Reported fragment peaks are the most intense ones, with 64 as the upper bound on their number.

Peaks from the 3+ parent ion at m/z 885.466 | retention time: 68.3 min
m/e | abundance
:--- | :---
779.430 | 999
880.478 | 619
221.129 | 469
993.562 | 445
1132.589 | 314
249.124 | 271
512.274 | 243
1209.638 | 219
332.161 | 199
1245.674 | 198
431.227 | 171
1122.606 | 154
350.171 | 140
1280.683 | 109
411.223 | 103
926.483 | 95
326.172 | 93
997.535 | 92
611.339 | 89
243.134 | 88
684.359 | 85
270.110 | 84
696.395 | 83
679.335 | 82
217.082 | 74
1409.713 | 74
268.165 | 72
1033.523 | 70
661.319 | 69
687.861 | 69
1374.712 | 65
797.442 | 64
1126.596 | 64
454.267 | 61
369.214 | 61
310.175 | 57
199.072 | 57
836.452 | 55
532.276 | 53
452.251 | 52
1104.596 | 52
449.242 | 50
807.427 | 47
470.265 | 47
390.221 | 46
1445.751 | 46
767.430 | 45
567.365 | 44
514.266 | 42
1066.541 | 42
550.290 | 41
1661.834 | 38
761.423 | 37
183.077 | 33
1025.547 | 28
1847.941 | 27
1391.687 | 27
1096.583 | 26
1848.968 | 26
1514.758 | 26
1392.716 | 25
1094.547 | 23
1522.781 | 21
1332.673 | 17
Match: unassigned
Precursor neutral mass: 2653.376 Da

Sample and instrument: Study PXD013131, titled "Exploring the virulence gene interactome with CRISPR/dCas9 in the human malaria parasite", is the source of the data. Sample organism: Plasmodium falciparum 3D7. Recorded for this sample: strain: 3D7. Proteolytic enzyme: trypsin. Acquired on Q Exactive HF-X with HCD.